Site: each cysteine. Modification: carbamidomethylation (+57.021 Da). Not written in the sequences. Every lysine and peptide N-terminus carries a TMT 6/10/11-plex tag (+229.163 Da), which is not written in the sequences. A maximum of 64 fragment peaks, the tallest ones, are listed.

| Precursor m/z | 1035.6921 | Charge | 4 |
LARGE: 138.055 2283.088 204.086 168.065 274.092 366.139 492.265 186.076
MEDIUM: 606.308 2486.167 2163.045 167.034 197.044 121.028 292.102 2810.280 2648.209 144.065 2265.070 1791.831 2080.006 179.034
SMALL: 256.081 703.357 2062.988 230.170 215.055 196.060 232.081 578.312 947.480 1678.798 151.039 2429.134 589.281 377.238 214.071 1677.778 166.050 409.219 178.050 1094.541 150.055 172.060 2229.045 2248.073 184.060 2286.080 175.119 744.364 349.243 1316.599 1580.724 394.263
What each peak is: {"175.119": "y1", "409.219": "y3", "744.364": "y6", "377.238": "b1", "492.265": "b2", "606.308": "b3", "703.357": "b4", "947.480": "b6", "1094.541": "b7", "589.281": "b3-NH3", "349.243": "a1", "578.312": "a3", "138.055": "oxonium HexNAc fragment", "144.065": "oxonium HexNAc fragment", "168.065": "oxonium HexNAc-2H2O", "186.076": "oxonium HexNAc-H2O", "204.086": "oxonium HexNAc", "274.092": "oxonium NeuAc-H2O", "292.102": "oxonium NeuAc", "366.139": "oxonium HexHexNAc", "2080.006": "Y0", "2283.088": "Y1", "2429.134": "Y1+Fuc", "2486.167": "Y2", "2648.209": "Y3", "2810.280": "Y4", "230.170": "intact tag"}
ID: FDNPPFFQN[Glycan:HexNAc4Hex5Fuc1NeuAc1]STFSFR (prob. 90%)
Mods: an N-glycan of composition HexNAc4Hex5Fuc1NeuAc1 on N9
Chemical formula: C175[13C]4H264N27[15N]O83
Precursor mass error: -0.2 ppm
Explained intensity: 82%
Taxon: Homo sapiens
Neutral mass: 4138.739 Da
Residues the ladder does not order: P5-F6, Q8-N9, S10-F12, S13-F14

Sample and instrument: The biological source of the sample is Homo sapiens. Sample conditions: strain: hiPSC-derived retinal pigment epithelium (from IMR-90 fibroblast iPSCs); material: cells. The digestion used trypsin. Mass spectrometer used: Q Exactive. Multiply charged fragments may be listed at their singly charged m/z, since the data were charge-deconvoluted.